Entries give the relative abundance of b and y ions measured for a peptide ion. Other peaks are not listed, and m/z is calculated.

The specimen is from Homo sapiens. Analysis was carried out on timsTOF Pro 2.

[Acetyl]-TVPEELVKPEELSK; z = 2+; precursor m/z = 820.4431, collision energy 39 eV
234.145/100 <y(2)+>
469.229/85 <b(4)+>
476.271/77 <y(4)+>
605.314/48 <y(5)+>
702.367/57 <y(6)+>
830.462/54 <y(7)+>
929.530/37 <y(8)+>
1042.614/50 <y(9)+>
1164.615/45 <b(10)+>
1300.699/70 <y(11)+>
1397.752/49 <y(12)+>

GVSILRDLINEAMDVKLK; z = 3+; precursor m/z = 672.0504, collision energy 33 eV
244.129/23 <b(3)+>
260.197/30 <y(2)+>
357.213/23 <b(4)+>
367.217/31 <y(6)++>
371.216/7 <b(7)++>
388.292/23 <y(3)+>
402.736/52 <y(7)++>
427.758/41 <b(8)++>
467.257/15 <y(8)++>
484.300/38 <b(9)++>
487.360/33 <y(4)+>
524.279/31 <y(9)++>
580.821/41 <y(10)++>
602.387/39 <y(5)+>
605.843/56 <b(11)++>
637.363/25 <y(11)++>
641.362/25 <b(12)++>
733.428/34 <y(6)+>
741.425/30 <b(7)+>
804.465/33 <y(7)+>
829.469/39 <y(14)++>
854.509/31 <b(8)+>
886.011/25 <y(15)++>
929.527/100 <y(16)++>
933.507/16 <y(8)+>
934.519/16 <b(17)++>
967.594/39 <b(9)+>
1047.550/17 <y(9)+>
1081.636/23 <b(10)+>
1160.634/13 <y(10)+>
1210.679/27 <b(11)+>
1626.852/11 <b(15)+>

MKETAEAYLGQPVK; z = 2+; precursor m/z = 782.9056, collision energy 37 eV
260.143/99 <b(2)+>
343.234/85 <y(3)+>
389.185/67 <b(3)+>
471.293/50 <y(4)+>
528.314/77 <y(5)+>
561.270/43 <b(5)+>
641.398/100 <y(6)+>
690.313/47 <b(6)+>
761.350/67 <b(7)+>
804.461/52 <y(7)+>
875.499/55 <y(8)+>
924.413/41 <b(8)+>
1004.541/73 <y(9)+>
1037.497/31 <b(9)+>
1075.578/44 <y(10)+>
1176.626/16 <y(11)+>
1222.577/40 <b(11)+>
1305.668/55 <y(12)+>

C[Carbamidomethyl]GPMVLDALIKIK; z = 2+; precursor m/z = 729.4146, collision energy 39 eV
315.112/88 <b(3)+>
388.292/49 <y(3)+>
446.153/53 <b(4)+>
501.376/48 <y(4)+>
545.221/92 <b(5)+>
614.460/22 <y(5)+>
658.305/34 <b(6)+>
685.497/71 <y(6)+>
773.332/39 <b(7)+>
800.524/100 <y(7)+>
844.369/35 <b(8)+>
913.608/45 <y(8)+>
957.453/30 <b(9)+>
1012.677/55 <y(9)+>
1070.537/38 <b(10)+>
1143.717/14 <y(10)+>
1198.632/47 <b(11)+>
1240.770/30 <y(11)+>
1297.791/13 <y(12)+>

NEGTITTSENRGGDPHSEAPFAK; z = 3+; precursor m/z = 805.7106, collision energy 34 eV
244.093/49 <b(2)+>
301.114/49 <b(3)+>
402.162/37 <b(4)+>
443.725/68 <y(8)++>
462.271/47 <y(4)+>
492.251/98 <y(9)++>
716.819/40 <b(14)++>
717.341/58 <b(7)+>
749.383/27 <y(7)+>
765.345/91 <b(15)++>
804.373/26 <b(8)+>
806.379/100 <y(15)++>
849.895/86 <y(16)++>
900.419/70 <y(17)++>
950.943/48 <y(18)++>
983.495/45 <y(9)+>
1007.485/86 <y(19)++>
1058.009/55 <y(20)++>
1086.519/46 <y(21)++>
1099.491/73 <b(21)++>
1432.630/33 <b(14)+>